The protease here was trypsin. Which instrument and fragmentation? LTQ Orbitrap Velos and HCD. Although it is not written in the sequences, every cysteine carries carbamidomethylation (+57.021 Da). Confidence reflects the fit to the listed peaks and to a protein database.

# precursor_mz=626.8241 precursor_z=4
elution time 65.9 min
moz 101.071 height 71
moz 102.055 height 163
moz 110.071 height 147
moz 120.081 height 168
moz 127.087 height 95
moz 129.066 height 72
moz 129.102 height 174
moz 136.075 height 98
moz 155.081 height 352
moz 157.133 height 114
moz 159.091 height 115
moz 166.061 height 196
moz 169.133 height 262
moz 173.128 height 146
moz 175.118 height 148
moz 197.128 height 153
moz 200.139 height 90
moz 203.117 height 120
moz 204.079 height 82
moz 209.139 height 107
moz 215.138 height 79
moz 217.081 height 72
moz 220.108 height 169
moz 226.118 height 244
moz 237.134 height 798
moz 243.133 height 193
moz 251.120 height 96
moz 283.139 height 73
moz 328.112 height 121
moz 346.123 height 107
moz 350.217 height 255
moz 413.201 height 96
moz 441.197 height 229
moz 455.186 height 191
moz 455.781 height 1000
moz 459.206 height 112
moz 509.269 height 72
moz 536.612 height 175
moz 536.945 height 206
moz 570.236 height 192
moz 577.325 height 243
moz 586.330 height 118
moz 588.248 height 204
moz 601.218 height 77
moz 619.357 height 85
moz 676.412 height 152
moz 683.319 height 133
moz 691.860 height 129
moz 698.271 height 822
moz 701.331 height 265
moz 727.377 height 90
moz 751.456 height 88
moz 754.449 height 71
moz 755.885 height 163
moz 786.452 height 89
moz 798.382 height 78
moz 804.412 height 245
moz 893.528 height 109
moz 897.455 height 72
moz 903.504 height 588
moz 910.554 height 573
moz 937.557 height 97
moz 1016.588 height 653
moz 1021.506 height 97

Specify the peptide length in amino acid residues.
The peptide is 25 residues long.

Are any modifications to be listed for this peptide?
No modification to report.

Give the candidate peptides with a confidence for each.
ESELELPVPGAGGDGADPGLSKRPR
Confidence: confident, 99%

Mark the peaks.
102.055 = a1 | 175.118 = y1 | 215.138 = y5³⁺ | 217.081 = b2 | 226.118 = internal PGA | 283.139 = internal PGAG | 328.112 = b3-H2O | 346.123 = b3 | 441.197 = b4-H2O | 455.186 = internal PGAGGD | 455.781 = y8²⁺ | 459.206 = b4 | 536.612 = y17³⁺ | 536.945 = y17³⁺ 13C | 570.236 = b5-H2O | 577.325 = y11²⁺ | 588.248 = b5 | 683.319 = b6-H2O | 691.860 = y14²⁺ | 701.331 = b6 | 727.377 = y15²⁺ | 755.885 = y16²⁺ | 798.382 = b7 | 804.412 = y17²⁺ | 893.528 = y8-NH3 | 897.455 = b8 | 910.554 = y8

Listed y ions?
y1, y5, y8, y11, y14, y15, y16 and y17.

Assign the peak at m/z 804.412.
For m/z 804.412, the assignment is y17²⁺: the last 17 residues (PGAGGDGADPGLSKRPR), charge 2+.

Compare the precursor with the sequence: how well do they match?
The calculated m/z equals 626.8239; accordingly, the error equals +0.2 ppm.